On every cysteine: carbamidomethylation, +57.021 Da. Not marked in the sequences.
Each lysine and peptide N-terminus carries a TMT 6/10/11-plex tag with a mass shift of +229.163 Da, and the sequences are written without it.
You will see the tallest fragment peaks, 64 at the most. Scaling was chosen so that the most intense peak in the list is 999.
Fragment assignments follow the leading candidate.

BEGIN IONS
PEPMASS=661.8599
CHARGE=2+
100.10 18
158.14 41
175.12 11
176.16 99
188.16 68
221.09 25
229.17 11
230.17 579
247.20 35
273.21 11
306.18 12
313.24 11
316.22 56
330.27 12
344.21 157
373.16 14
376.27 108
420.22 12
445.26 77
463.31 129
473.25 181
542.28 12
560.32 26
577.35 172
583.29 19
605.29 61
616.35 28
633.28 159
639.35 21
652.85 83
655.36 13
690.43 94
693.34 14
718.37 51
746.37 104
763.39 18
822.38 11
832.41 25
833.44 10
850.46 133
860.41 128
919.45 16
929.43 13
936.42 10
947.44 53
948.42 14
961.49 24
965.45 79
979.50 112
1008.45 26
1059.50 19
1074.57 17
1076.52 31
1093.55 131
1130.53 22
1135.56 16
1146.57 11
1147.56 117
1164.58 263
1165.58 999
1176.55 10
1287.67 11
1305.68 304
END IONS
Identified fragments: 376.27 y1 +K; 463.31 y2 +S; 577.35 y3 +N; 690.43 y4 +L; 850.46 y5 +C; 979.50 y6 +E; 344.21 b1 +N; 473.25 b2 +E; 633.28 b3 +C; 746.37 b4 +L; 860.41 b5 +N; 947.44 b6 +S; 560.32 y3-NH3; 833.44 y5-NH3; 961.49 y6-H2O; 929.43 b6-H2O; 316.22 a1; 445.26 a2; 605.29 a3; 718.37 a4; 832.41 a5; 919.45 a6; 652.85 precursor-H2O++; 230.17 intact tag
Putative peptide: NECLNSK
Chance of being right: 99%
Modified residues: only the fixed ones | Formula: C49[13C]8H97N13[15N]2O18S | Calculated monoisotopic mass: 1321.7066 Da | Error: -1.0 ppm | Bond coverage: 6 of 6 | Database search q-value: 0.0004 | From protein: Proteasome subunit alpha type (NEMVEDRAFT_v1g10968, A7SI51) | Location: 89-95 | Protein's organism: Nematostella vectensis

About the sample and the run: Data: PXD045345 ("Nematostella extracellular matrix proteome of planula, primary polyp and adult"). Sample source (organism): Nematostella vectensis. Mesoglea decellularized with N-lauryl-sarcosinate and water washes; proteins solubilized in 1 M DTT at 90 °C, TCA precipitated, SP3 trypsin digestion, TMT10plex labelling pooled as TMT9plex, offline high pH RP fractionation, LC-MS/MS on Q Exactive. Sample details: material: decellularized mesoglea (extracellular matrix). Protease: trypsin. Measurements were performed with Q Exactive as the instrument.